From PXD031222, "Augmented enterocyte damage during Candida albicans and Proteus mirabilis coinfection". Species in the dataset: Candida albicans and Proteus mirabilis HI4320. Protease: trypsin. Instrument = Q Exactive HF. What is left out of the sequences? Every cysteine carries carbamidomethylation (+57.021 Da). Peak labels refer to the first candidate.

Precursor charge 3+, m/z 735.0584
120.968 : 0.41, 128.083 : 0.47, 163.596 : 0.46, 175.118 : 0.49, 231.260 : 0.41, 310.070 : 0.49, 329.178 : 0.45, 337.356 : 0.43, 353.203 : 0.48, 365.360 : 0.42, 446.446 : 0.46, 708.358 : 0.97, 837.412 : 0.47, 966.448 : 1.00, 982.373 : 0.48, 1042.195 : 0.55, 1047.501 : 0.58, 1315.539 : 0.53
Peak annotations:
mz,ion
175.118,y1
708.358,y6
837.412,y7
966.448,y8
329.178,b3
Proposed sequence: ITNLGDIIGNLIEEGAYIER
How sure: 0.90
PTMs: none | Calculated monoisotopic mass: 2202.1532 Da | Mass error: +0.1 ppm | Share of listed intensity explained: 35% | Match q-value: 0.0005 | Stretches of unproven order: I1-N3, L4-I12, G15-E19